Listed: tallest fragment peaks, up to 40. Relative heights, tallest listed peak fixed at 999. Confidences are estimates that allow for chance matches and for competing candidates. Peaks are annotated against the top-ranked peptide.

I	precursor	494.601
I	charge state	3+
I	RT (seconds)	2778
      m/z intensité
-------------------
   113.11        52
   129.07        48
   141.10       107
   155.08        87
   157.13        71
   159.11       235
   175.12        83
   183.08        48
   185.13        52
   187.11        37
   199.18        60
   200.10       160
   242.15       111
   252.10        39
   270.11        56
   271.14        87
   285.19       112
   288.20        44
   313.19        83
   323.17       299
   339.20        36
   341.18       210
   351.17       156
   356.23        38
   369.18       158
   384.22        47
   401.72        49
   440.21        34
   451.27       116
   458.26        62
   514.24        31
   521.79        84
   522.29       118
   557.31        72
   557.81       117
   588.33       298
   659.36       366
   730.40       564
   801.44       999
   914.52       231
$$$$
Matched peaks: 175.12 = y1, 288.20 = y2, 451.27 = y3, 588.33 = y4, 659.36 = y5, 730.40 = y6, 801.44 = y7, 914.52 = y8, 521.79 = y10++, 557.31 = y11++, 183.08 = b2, 270.11 = b3, 369.18 = b4, 440.21 = b5, 252.10 = b3-H2O, 351.17 = b4-H2O, 155.08 = a2, 341.18 = a4, 129.07 = int AG, 157.13 = int AI-CO, 159.11 = int SV-CO, 185.13 = int AI, 187.11 = int SV, 200.10 = int AGA, 242.15 = int GAI, 313.19 = int AGAI
Top candidate: [Glu->pyro-Glu]-EASVAGAIAAAHYIR [likely]
Precursor neutral mass: 1480.781 Da

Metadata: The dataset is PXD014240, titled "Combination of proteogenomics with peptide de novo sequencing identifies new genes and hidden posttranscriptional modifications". The specimen is from Sordaria macrospora. Proteins were subjected to digestion with trypsin.